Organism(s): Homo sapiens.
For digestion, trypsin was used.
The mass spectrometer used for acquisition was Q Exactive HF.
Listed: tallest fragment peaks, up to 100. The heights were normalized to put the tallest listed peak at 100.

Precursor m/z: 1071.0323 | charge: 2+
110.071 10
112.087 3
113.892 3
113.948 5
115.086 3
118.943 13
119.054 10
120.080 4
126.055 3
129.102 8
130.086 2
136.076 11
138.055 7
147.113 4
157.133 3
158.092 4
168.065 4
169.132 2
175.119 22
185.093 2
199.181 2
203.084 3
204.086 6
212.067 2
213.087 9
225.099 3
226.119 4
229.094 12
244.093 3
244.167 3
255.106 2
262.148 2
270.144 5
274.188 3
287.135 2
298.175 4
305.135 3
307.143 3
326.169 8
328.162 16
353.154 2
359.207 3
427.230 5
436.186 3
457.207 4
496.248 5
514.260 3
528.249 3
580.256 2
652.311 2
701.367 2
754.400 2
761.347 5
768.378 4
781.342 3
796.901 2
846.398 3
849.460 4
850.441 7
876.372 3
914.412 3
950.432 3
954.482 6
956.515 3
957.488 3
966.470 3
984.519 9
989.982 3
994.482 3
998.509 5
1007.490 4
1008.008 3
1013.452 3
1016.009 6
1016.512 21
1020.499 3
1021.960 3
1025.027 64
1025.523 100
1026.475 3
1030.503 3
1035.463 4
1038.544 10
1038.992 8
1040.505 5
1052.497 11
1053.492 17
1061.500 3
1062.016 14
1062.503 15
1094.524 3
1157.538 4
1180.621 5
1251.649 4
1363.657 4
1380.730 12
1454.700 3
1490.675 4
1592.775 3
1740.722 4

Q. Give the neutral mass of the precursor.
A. Computed: 2140.050 Da. Method: (m/z − 1.00728) × 2.

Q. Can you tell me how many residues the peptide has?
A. A total of 20 residues.

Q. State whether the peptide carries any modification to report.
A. No modification to report.

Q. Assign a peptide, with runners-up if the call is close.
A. NNVVSVNKEPVAEPDIMATN 99%

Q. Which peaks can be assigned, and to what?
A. 436.186 y4, 761.347 y7, 1157.538 y11, 229.094 b2, 328.162 b3, 427.230 b4, 514.260 b5, 984.519 b9, 1180.621 b11, 1251.649 b12, 1380.730 b13, 1592.775 b15, 796.901 b15++, 954.482 b18++, 287.135 y3-H2O, 212.067 b2-NH3, 496.248 b5-H2O, 956.515 a9, 1062.016 prec-H2O++, 1062.503 prec-NH3++

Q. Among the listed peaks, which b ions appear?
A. b2, b3, b4, b5, b9, b11, b12, b13, b15 and b18.

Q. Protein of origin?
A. Transforming growth factor-beta-induced protein ig-h3 (TGFBI, Q15582), residues 603 to 622.

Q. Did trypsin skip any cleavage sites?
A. Number missed: 1, directly after K8.

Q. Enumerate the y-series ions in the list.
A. y4, y7 and y11.